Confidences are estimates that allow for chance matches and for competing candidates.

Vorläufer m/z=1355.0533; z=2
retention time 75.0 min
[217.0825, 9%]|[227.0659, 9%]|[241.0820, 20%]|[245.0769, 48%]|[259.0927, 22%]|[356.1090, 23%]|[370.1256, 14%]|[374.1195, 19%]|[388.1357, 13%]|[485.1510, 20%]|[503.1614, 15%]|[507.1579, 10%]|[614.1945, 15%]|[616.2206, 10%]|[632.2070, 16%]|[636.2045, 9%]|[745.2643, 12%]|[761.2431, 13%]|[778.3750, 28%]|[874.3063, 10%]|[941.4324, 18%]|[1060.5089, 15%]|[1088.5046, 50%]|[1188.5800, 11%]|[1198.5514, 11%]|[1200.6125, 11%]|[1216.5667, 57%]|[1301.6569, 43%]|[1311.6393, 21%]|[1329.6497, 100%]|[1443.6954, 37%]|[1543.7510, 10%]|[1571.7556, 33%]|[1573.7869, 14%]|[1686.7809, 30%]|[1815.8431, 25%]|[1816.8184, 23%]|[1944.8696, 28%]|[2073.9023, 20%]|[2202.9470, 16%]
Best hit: ESYELRYFQINQDEEEEEDED
Confidence: 99%
Modifications: none
Chemical formula: C114H161N27O50
Monoisotopic mass: 2708.0886 Da
Matched intensity: 79%
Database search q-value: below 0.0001
Taxon: Mus musculus
Neutral mass: 2708.092 Da
Order not shown by the fragments: E1-S2, Y3-R6, E18-D21
Annotation: {"217.0825": "b2", "241.0820": "int(EE-H2O)", "245.0769": "y2-H2O", "259.0927": "int(EE)", "356.1090": "int(DEE-H2O)", "370.1256": "int(EEE-H2O)", "374.1195": "int(DEE)", "388.1357": "int(EEE)", "503.1614": "int(DEEE)", "507.1579": "y4", "636.2045": "y5", "778.3750": "b6", "941.4324": "b7", "1060.5089": "a8", "1088.5046": "b8", "1198.5514": "b9-H2O", "1216.5667": "b9", "1301.6569": "a10", "1311.6393": "b10-H2O", "1329.6497": "b10", "1443.6954": "b11", "1543.7510": "a12", "1571.7556": "b12", "1686.7809": "b13", "1944.8696": "b15", "2073.9023": "b16", "2202.9470": "b17"}

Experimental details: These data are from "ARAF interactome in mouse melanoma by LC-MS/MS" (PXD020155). Organism of origin: Mus musculus. Sample details: strain: NRAS-mutated mouse melanoma cells; material: cultured melanoma cells; medium: HAM F-12 with 10% fetal bovine serum; extract: anti-ARAF immunoprecipitation, on-bead tryptic digest. The digest was prepared with trypsin. Note that the data were acquired on Q Exactive HF-X with HCD fragmentation.